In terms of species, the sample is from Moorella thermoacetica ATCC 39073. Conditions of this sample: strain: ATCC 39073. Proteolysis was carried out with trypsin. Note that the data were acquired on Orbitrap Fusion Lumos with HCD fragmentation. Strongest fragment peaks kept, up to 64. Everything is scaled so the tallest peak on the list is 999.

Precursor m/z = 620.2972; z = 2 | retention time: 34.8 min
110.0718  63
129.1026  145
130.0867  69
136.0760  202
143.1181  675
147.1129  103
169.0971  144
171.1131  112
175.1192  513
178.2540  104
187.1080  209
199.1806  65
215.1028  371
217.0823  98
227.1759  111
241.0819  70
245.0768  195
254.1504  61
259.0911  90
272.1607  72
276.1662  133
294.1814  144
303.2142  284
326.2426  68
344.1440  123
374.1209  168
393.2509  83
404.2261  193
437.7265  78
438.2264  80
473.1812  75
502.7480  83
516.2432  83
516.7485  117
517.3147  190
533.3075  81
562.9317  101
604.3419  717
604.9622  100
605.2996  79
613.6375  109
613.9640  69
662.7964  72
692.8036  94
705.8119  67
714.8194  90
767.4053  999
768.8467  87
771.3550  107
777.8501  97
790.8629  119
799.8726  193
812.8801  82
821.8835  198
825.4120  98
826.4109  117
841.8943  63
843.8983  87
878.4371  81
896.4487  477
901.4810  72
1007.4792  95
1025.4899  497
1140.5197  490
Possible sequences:
* VDEEYSLQTR - 0.99
Mass error: +1.6 ppm; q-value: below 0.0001; Neutral mass: 1238.580 Da; Order taken from the database: none
Ion assignments:
767.4053: y6
604.3419: y5
175.1192: y1
1025.4899: y8
1140.5197: y9
896.4487: y7
215.1028: b2
187.1080: a2
136.0760: imm Y
245.0768: int DE
404.2261: y3
517.3147: y4
374.1209: int DEE
276.1662: y2
344.1440: b3
217.0823: int DE-CO
1007.4792: y8-H2O
259.0911: int EE
878.4371: y7-H2O
241.0819: int EE-H2O